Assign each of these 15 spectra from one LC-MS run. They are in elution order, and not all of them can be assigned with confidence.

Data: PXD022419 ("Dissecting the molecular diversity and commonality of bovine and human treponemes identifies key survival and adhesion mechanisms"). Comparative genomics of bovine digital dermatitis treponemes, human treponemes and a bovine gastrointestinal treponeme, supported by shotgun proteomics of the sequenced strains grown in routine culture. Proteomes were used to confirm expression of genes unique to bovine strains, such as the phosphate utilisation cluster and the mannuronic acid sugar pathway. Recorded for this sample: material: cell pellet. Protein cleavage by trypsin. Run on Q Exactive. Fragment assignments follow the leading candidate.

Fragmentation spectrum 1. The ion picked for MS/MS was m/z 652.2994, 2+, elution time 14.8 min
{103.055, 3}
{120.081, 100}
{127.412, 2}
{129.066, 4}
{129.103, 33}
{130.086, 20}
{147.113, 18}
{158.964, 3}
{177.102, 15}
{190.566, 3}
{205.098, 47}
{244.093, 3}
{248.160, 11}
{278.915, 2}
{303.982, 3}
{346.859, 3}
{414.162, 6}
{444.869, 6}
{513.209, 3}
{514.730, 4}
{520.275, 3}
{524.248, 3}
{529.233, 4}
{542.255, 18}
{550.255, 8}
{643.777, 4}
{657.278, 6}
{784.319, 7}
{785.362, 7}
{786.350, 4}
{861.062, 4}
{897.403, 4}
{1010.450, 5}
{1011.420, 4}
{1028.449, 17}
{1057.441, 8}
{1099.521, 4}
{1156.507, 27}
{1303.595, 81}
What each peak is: 147.113 [y1 +K], 248.160 [y2 +T], 520.275 [y5 +TGN], 657.278 [y6 +D[+21.9819]], 785.362 [y7 +K], 1028.449 [y9 +NE], 514.730 [y9++], 1099.521 [y10 +A], 550.255 [y10++], 1156.507 [y11 +G], 205.098 [b2 +FG], 784.319 [b7], 129.103 [y1-H2O], 130.086 [y1-NH3], 897.403 [y8-NH3], 1010.450 [y9-H2O], 1011.420 [y9-NH3], 177.102 [a2], 643.777 [prec-NH3++], 129.066 [int(GA)], 244.093 [int(NE)], 120.081 [imm(F)]
Top candidate: FGANEKDTGNTK, carrying a sodium ion in place of a proton (+21.982 Da) at an undetermined site (0.90)

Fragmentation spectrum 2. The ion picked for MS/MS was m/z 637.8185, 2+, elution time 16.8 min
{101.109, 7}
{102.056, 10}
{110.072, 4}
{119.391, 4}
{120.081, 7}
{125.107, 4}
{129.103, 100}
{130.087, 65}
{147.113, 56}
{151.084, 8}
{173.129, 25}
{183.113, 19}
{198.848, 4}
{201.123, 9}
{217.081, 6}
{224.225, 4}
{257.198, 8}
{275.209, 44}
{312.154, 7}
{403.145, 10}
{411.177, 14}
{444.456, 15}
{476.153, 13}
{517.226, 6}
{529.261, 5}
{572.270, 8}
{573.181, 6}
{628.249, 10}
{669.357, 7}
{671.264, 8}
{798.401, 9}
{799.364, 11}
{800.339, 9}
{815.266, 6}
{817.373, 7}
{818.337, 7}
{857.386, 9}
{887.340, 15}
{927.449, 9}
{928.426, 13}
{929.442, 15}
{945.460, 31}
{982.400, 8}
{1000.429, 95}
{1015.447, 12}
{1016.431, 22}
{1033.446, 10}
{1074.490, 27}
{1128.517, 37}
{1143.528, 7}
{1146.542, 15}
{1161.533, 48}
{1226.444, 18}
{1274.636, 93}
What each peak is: 147.113 [y1 +K], 275.209 [y2 +K], 669.357 [y5 +KE[+21.9819]D], 798.401 [y6 +E], 945.460 [y7 +F], 1074.490 [y8 +E], 1161.533 [y9 +S], 201.123 [b2 +LS], 1000.429 [b8], 1128.517 [b9 +K], 129.103 [y1-H2O], 130.087 [y1-NH3], 257.198 [y2-H2O], 927.449 [y7-H2O], 928.426 [y7-NH3], 1143.528 [y9-H2O], 572.270 [y9-H2O++], 183.113 [b2-H2O], 312.154 [b3-H2O], 982.400 [b8-H2O], 173.129 [a2], 217.081 [int(SE)], 101.109 [imm(K)], 102.056 [imm(E)], 120.081 [imm(F)]
Top candidate: LSEFEKEDKK with a sodium ion in place of a proton (+21.982 Da); the site is not settled (0.90)

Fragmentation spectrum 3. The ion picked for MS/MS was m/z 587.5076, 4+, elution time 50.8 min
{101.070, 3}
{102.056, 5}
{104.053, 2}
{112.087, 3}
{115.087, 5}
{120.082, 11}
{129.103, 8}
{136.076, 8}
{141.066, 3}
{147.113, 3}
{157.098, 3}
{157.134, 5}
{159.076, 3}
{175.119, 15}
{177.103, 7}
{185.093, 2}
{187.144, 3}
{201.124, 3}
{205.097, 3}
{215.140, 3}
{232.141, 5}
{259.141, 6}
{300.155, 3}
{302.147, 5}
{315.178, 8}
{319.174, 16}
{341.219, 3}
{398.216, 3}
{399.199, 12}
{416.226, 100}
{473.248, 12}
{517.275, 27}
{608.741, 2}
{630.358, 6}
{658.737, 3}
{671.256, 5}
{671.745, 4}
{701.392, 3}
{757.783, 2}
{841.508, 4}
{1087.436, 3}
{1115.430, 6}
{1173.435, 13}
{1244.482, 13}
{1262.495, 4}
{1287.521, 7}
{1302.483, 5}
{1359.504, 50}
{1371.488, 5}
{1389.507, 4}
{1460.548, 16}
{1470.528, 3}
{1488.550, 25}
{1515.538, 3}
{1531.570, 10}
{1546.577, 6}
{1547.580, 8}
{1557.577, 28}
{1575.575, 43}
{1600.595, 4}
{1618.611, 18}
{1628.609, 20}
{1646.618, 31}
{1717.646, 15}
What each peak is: 175.119 [y1 +R], 232.141 [y2 +G], 319.174 [y3 +S], 416.226 [y4 +P], 517.275 [y5 +T], 259.141 [y5++], 630.358 [y6 +I], 701.392 [y7 +A], 300.155 [b3 +ADI], 1115.430 [b11], 1244.482 [b12 +E], 1359.504 [b13 +D], 1488.550 [b14 +E], 1575.575 [b15 +S], 1646.618 [b16 +A], 1717.646 [b17 +A], 302.147 [y3-NH3], 398.216 [y4-H2O], 399.199 [y4-NH3], 1470.528 [b14-H2O], 1557.577 [b15-H2O], 1628.609 [b16-H2O], 159.076 [a2], 1087.436 [a11], 1460.548 [a14], 1547.580 [a15], 157.098 [int(PS-CO)], 177.103 [int(FG-CO)], 185.093 [int(PS)], 187.144 [int(IT-CO)], 205.097 [int(FG)], 215.140 [int(IT)], 101.070 [imm(Q)], 102.056 [imm(E)], 112.087 [imm(R-NH3)], 120.082 [imm(F)]
Top candidate: ADIAQTFGSGEEDESAAITPSGR + a calcium ion in place of two protons (+37.947 Da) (site open) (0.90)

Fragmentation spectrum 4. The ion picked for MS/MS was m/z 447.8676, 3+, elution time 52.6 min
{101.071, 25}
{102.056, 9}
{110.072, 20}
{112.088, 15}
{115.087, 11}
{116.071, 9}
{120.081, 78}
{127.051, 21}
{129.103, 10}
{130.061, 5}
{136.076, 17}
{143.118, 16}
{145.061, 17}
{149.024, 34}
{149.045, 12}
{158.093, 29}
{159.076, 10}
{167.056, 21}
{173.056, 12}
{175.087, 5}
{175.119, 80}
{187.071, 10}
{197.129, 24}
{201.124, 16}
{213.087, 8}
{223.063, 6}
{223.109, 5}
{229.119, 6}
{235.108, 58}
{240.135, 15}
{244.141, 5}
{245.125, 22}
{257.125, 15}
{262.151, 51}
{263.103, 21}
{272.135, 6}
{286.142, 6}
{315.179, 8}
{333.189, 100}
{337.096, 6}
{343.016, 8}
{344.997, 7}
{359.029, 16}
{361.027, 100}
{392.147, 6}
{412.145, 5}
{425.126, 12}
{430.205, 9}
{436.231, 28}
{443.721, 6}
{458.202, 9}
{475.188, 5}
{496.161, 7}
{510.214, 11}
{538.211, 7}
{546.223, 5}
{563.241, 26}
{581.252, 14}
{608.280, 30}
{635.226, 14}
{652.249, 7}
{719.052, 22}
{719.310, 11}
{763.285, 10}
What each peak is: 175.119 [y1 +R], 262.151 [y2 +S], 333.189 [y3 +A], 173.056 [b2 +DG], 286.142 [b3 +L], 425.126 [b4 +D[+23.9581]], 538.211 [b5 +L], 158.093 [y1-NH3], 244.141 [y2-H2O], 245.125 [y2-NH3], 315.179 [y3-H2O], 430.205 [y4-H2O], 635.226 [b6-H2O], 763.285 [b7-H2O], 145.061 [a2], 510.214 [a5], 496.161 [int(D[+23.9581]LDQ)], 101.071 [imm(Q)], 112.088 [imm(R-NH3)]
Top candidate: DGLDLDQIDASR and an aluminium ion in place of three protons (+23.958 Da), position not fixed by the fragments (0.90)

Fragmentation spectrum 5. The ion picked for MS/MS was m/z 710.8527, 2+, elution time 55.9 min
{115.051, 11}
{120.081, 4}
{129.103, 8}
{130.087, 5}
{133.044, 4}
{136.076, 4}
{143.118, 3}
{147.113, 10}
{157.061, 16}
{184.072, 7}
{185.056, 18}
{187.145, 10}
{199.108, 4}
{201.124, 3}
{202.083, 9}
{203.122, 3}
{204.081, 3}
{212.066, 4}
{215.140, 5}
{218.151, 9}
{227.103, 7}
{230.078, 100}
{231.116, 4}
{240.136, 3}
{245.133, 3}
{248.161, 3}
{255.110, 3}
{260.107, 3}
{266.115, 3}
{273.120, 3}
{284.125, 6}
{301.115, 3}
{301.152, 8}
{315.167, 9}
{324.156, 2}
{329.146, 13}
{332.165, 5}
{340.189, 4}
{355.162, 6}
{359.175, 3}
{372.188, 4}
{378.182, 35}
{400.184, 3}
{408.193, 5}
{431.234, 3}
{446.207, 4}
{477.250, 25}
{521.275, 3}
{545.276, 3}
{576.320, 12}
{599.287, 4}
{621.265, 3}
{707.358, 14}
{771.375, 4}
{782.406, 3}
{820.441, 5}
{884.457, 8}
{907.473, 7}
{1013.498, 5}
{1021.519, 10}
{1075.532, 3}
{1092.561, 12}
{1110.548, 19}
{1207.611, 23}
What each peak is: 147.113 [y1 +K], 218.151 [y2 +A], 378.182 [y3 +C[+57.0215]], 477.250 [y4 +V], 576.320 [y5 +V], 707.358 [y6 +M], 820.441 [y7 +L], 907.473 [y8 +S], 1021.519 [y9 +N], 1092.561 [y10 +A], 230.078 [b2 +NN[+0.9840]], 329.146 [b3 +V], 400.184 [b4 +A], 129.103 [y1-H2O], 130.087 [y1-NH3], 201.124 [y2-NH3], 1075.532 [y10-NH3], 212.066 [b2-H2O], 202.083 [a2], 301.152 [a3], 372.188 [a4], 203.122 [int(MV-CO)], 231.116 [int(MV)], 245.133 [int(LM)], 255.110 [int(ANS-H2O)], 260.107 [int(VC[+57.0215])], 273.120 [int(ANS)], 315.167 [int(NSL)], 332.165 [int(SLM)], 359.175 [int(VVC[+57.0215])], 431.234 [int(SLMV)], 446.207 [int(NSLM)], 133.044 [imm(C(cam))]
Top candidate: NN[+0.9840]VANSLMVVC[+57.0215]AK (0.55) or N[+0.9840]NVANSLMVVC[+57.0215]AK (0.40)

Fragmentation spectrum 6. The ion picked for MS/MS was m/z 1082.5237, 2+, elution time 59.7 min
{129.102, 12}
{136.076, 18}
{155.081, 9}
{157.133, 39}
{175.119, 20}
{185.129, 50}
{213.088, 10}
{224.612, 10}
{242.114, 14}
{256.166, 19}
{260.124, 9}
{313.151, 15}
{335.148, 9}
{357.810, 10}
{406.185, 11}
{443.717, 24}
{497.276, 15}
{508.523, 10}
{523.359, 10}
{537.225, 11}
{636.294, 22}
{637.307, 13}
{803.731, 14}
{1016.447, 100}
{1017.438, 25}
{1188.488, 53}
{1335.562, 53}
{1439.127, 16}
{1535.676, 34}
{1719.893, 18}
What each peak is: 175.119 [y1 +R], 335.148 [y2 +C[+57.0215]], 406.185 [y3 +A], 537.225 [y4 +M], 636.294 [y5 +V], 1016.447 [y8 +HQD], 1188.488 [y10 +GD], 1335.562 [y11 +F], 1535.676 [y13 +SI], 185.129 [b2 +AL], 256.166 [b3 +A], 497.276 [b6-H2O], 157.133 [a2], 242.114 [int(ATS-H2O)], 260.124 [int(ATS)]
Top candidate: ALATSALSIFGDHQDVMAC[+57.0215]R selected as M+1 (0.99)
Molecular formula: C91H147N27O30S2; Calculated monoisotopic mass: 2162.0249 Da

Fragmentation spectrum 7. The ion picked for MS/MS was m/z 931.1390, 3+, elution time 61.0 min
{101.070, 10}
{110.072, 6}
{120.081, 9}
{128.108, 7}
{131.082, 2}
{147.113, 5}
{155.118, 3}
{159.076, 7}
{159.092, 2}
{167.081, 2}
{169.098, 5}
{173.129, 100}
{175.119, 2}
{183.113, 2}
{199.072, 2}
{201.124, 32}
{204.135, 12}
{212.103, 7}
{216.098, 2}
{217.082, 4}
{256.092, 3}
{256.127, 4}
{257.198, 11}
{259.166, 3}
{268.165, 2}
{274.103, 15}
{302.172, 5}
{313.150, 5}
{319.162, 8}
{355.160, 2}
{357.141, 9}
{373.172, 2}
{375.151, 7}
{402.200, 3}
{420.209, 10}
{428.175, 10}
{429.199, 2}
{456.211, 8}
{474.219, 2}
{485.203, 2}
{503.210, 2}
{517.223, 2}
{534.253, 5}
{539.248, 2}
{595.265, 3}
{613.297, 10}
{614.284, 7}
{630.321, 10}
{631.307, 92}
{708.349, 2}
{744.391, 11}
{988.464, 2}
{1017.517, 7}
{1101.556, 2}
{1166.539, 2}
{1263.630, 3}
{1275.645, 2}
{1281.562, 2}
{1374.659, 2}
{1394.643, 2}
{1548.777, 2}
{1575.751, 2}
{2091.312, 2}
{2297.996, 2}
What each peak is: 147.113 [y1 +K], 204.135 [y2 +G], 319.162 [y3 +N[+0.9840]], 420.209 [y4 +T], 534.253 [y5 +N], 631.307 [y6 +P], 744.391 [y7 +I], 1017.517 [y10 +SSV], 201.124 [b2 +TV], 302.172 [b3 +T], 474.219 [b5 +GD], 402.200 [y4-H2O], 517.223 [y5-NH3], 613.297 [y6-H2O], 614.284 [y6-NH3], 183.113 [b2-H2O], 456.211 [b5-H2O], 173.129 [a2], 131.082 [int(TG-CO)], 159.076 [int(TG)], 199.072 [int(DT-H2O)], 212.103 [int(PN)], 216.098 [int(NT)], 217.082 [int(DT)], 256.092 [int(TGD-H2O)], 274.103 [int(TGD)], 313.150 [int(PNT)], 373.172 [int(VTGD)], 375.151 [int(TGDT)], 428.175 [int(PNTN[+0.9840])], 485.203 [int(PNTN[+0.9840]G)], 101.070 [imm(Q)], 110.072 [imm(H)], 120.081 [imm(F)]
Top candidate: TVTGDTVLNNQTHFFVSSVIPNTN[+0.9840]GK (0.90)
Molecular formula: C122H191N33O42; Calculated monoisotopic mass: 2790.3824 Da

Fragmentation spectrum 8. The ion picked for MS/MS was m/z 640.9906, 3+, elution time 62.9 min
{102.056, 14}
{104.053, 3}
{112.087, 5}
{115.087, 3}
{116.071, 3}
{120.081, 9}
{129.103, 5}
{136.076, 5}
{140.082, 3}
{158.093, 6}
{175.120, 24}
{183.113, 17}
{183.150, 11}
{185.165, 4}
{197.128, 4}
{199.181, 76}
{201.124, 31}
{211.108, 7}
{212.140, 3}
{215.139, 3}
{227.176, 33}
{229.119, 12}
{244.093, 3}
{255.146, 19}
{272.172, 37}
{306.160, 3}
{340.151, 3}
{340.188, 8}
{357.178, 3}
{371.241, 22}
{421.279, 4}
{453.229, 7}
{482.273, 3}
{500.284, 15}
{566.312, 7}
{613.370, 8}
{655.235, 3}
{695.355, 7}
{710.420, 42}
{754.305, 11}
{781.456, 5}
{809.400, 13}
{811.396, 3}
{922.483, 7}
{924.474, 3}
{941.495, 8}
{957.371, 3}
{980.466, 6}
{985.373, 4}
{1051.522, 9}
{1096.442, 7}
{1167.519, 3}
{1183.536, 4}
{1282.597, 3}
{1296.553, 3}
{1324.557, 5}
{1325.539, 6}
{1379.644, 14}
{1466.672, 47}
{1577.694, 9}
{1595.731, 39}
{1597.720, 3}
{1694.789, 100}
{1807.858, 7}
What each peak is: 175.120 [y1 +R], 272.172 [y2 +P], 371.241 [y3 +V], 500.284 [y4 +E], 613.370 [y5 +I], 710.420 [y6 +P], 781.456 [y7 +A], 941.495 [y8 +C[+57.0215]], 1379.644 [y12], 1466.672 [y13 +S], 1595.731 [y14 +E], 1694.789 [y15 +V], 1807.858 [y16 +I], 227.176 [b2 +LI], 980.466 [b9], 158.093 [y1-NH3], 255.146 [y2-NH3], 482.273 [y4-H2O], 924.474 [y8-NH3], 1577.694 [y14-H2O], 199.181 [a2], 197.128 [int(VP)], 201.124 [int(VE-CO)], 211.108 [int(VE-H2O)], 229.119 [int(VE)], 340.188 [int(PIE)], 102.056 [imm(E)], 104.053 [imm(M)], 112.087 [imm(R-NH3)]
Top candidate: LIVESGLMDC[+57.0215]APIEVPR and a sodium ion in place of a proton (+21.982 Da), position not fixed by the fragments (0.90)

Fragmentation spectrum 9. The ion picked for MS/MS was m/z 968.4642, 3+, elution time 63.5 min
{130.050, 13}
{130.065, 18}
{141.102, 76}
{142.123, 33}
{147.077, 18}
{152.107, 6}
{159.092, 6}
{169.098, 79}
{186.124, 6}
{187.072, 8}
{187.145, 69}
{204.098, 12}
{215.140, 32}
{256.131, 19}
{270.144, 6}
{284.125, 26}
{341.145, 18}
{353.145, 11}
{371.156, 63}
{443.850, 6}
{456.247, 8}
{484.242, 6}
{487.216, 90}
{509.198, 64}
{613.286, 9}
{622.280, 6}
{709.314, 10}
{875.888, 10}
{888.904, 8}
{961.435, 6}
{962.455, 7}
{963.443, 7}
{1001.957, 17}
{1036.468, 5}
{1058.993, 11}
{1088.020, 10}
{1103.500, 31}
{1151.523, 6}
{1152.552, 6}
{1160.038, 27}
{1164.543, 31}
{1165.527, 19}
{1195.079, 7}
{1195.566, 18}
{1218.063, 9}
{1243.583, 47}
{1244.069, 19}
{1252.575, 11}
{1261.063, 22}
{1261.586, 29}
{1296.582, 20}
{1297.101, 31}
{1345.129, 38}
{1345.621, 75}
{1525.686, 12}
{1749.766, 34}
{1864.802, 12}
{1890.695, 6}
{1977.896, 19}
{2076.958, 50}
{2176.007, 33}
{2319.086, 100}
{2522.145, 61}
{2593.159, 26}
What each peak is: 147.077 [y1 +Q], 204.098 [y2 +G], 509.198 [y5 +PAD[+21.9819]], 622.280 [y6 +I], 709.314 [y7 +S], 1164.543 [y11], 1749.766 [y16], 1864.802 [y17 +D], 1977.896 [y18 +I], 2076.958 [y19 +V], 1103.500 [y20++ +E], 2319.086 [y21 +I], 1160.038 [y21++], 1261.063 [y23++ +SD], 1296.582 [y24++ +A], 1345.129 [y25++ +P], 215.140 [b2 +IT], 130.050 [y1-NH3], 187.072 [y2-NH3], 1151.523 [y21-NH3++], 1252.575 [y23-NH3++], 187.145 [a2], 962.455 [prec-H2O+++], 141.102 [int(PA-CO)], 169.098 [int(PA)], 256.131 [int(PAS)], 270.144 [int(TPA)], 341.145 [int(NEP)], 371.156 [int(PASD)], 484.242 [int(PASDI)], 613.286 [int(PASDIE)], 159.092 [imm(W)], 1345.621 [y25++ iso1]
Top candidate: ITPASDIEVIDREGNEPATWSIPADGQ, carrying a sodium ion in place of a proton (+21.982 Da) at an undetermined site (0.90)

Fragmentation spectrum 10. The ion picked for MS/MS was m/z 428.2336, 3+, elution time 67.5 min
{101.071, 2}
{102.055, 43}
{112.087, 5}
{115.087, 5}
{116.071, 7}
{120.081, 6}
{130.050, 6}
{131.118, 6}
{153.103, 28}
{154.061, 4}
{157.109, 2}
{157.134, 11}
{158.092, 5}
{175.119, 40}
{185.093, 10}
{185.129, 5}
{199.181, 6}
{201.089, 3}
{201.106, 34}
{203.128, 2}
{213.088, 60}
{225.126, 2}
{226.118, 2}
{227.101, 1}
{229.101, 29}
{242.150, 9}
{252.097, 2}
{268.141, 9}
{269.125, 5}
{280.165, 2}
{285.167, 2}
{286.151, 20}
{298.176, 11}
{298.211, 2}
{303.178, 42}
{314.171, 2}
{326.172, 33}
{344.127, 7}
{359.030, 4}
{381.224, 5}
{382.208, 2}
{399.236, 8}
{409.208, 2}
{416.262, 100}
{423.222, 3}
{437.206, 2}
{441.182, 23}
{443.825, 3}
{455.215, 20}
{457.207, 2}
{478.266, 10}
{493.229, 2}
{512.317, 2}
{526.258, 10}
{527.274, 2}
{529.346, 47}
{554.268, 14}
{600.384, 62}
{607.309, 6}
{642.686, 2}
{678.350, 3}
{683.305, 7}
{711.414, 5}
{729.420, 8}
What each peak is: 175.119 [y1 +R], 303.178 [y2 +Q], 416.262 [y3 +L], 529.346 [y4 +L], 600.384 [y5 +A], 729.420 [y6 +E], 229.101 [b2 +PM], 441.182 [b4 +PD], 554.268 [b5 +L], 683.305 [b6 +E], 157.109 [y1-H2O], 158.092 [y1-NH3], 285.167 [y2-H2O], 286.151 [y2-NH3], 399.236 [y3-NH3], 512.317 [y4-NH3], 711.414 [y6-H2O], 201.106 [a2], 157.134 [int(AL-CO)], 185.093 [int(PD-CO)], 185.129 [int(AL)], 201.089 [int(EA)], 213.088 [int(PD)], 242.150 [int(LQ)], 298.211 [int(ALL)], 314.171 [int(LEA)], 326.172 [int(PDL)], 344.127 [int(MPD)], 455.215 [int(PDLE)], 101.071 [imm(Q)], 102.055 [imm(E)], 112.087 [imm(R-NH3)]
Top candidate: PMPDLEALLQR (0.99)
Molecular formula: C56H95N15O17S; Calculated monoisotopic mass: 1281.6751 Da

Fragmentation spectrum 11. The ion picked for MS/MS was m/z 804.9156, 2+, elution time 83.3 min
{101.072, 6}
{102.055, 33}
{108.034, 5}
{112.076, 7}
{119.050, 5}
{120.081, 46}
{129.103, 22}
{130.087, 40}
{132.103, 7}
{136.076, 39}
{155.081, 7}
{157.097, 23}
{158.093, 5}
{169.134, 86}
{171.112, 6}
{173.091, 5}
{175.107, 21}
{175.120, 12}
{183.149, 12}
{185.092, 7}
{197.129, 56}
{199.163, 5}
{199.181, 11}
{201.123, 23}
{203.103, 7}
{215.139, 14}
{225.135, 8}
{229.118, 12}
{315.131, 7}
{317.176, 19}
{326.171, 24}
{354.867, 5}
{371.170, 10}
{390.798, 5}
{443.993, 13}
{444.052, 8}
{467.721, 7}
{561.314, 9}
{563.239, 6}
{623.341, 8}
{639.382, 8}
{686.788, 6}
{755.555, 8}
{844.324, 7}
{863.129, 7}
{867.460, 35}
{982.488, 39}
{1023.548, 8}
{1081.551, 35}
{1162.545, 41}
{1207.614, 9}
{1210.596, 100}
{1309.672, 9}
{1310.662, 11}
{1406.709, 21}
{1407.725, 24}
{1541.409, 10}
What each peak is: 132.103 [y1 +I], 623.341 [y5], 867.460 [y7 +ML], 982.488 [y8 +D], 1081.551 [y9 +V], 1210.596 [y10 +E], 1309.672 [y11 +V], 1406.709 [y12 +P], 203.103 [b2 +TT], 185.092 [b2-H2O], 175.107 [a2], 326.171 [int(PVE)], 101.072 [imm(Q)], 102.055 [imm(E)]
Top candidate: TTPVEVDMLQVELI plus a sodium ion in place of a proton (+21.982 Da), site not determined (0.90)

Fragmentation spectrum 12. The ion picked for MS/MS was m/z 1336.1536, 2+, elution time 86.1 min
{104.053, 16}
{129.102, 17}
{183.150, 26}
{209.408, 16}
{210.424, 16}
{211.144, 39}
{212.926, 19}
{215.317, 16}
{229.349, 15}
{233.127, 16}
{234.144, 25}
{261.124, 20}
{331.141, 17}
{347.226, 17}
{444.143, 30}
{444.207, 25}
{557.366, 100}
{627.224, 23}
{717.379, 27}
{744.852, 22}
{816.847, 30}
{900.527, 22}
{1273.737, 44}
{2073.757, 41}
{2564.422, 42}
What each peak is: 234.144 [y2 +SK], 347.226 [y3 +I], 557.366 [y5 +PI], 900.527 [y8 +TIE], 1273.737 [y11 +PYI], 129.102 [a2], 717.379 [int(PYITIE)], 104.053 [imm(M)]
Top candidate: VGEEEGMMNFC[+57.0215]IPYITIEPIISK selected as M+1 (0.60)

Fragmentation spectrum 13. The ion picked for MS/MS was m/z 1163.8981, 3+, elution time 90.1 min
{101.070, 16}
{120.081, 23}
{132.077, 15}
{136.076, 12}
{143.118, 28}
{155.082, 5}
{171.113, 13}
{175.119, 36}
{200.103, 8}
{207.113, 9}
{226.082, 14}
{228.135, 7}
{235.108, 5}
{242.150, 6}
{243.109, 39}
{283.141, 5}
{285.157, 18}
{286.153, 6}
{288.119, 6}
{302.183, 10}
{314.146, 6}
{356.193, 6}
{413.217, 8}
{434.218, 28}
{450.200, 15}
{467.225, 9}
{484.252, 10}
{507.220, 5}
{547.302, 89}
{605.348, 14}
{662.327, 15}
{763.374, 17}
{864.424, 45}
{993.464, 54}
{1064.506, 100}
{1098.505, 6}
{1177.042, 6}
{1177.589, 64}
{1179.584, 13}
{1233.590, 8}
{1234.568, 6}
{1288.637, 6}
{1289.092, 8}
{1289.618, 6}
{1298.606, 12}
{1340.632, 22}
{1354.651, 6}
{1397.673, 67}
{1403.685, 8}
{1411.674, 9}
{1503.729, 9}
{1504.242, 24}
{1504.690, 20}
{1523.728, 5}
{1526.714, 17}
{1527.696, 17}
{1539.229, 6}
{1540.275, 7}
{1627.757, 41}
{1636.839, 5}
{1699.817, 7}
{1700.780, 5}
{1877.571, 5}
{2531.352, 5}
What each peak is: none made
Top candidate: unknown

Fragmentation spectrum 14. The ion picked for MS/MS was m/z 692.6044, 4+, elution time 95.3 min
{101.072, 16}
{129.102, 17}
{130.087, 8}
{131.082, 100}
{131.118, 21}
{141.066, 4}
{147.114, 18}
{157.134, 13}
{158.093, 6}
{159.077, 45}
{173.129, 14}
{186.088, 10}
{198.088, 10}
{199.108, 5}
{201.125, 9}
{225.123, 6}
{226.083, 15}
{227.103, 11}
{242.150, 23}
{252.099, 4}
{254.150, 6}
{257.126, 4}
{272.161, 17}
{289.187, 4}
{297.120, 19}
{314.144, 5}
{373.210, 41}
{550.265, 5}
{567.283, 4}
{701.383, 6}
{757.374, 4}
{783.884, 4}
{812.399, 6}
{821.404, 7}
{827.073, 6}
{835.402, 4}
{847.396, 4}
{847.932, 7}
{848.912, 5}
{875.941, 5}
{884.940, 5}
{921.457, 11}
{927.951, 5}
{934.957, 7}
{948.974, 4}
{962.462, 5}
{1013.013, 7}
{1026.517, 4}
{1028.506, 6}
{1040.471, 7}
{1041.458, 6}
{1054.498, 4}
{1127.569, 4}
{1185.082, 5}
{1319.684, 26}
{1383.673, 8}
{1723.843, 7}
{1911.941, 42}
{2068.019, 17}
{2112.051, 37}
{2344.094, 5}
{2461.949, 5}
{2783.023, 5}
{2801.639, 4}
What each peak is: 147.114 [y1 +K], 373.210 [y3 +PE], 701.383 [y6 +TNL], 1911.941 [y17], 1013.013 [y18++ +I], 2112.051 [y19 +S], 1127.569 [y21++ +AA], 159.077 [b2 +SA], 272.161 [b3 +L], 129.102 [y1-H2O], 130.087 [y1-NH3], 1028.506 [y9-NH3], 812.399 [y14-NH3++], 141.066 [b2-H2O], 254.150 [b3-H2O], 567.283 [b6-H2O], 131.082 [a2], 158.093 [int(NA-CO)], 173.129 [int(SI-CO)], 186.088 [int(NA)], 199.108 [int(PE-CO)], 201.125 [int(SI)], 227.103 [int(PE)], 242.150 [int(LQ)], 257.126 [int(NAA)], 314.144 [int(QNA)], 101.072 [imm(Q)]
Top candidate: SALQNAASIASLLLTTEC[+57.0215]AITNLPEK, carrying a calcium ion in place of two protons (+37.947 Da) at an undetermined site (0.40)

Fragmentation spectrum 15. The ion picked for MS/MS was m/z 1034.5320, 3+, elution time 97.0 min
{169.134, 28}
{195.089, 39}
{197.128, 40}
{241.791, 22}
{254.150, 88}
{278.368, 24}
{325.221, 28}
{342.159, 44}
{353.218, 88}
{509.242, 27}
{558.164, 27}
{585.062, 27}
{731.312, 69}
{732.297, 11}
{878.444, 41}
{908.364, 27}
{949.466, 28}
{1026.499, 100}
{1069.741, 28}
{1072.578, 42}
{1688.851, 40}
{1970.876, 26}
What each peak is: 509.242 [y5], 878.444 [y10], 949.466 [y11 +A], 195.089 [b2 +GH], 342.159 [b3 +F], 731.312 [b6 +PEY], 1026.499 [b9 +PVV], 254.150 [int(VPG)], 353.218 [int(VVPG)]
Top candidate: GHFPEYPVVPGVVLVETMAQAGGAALSSMGK selected as M+2 (0.60)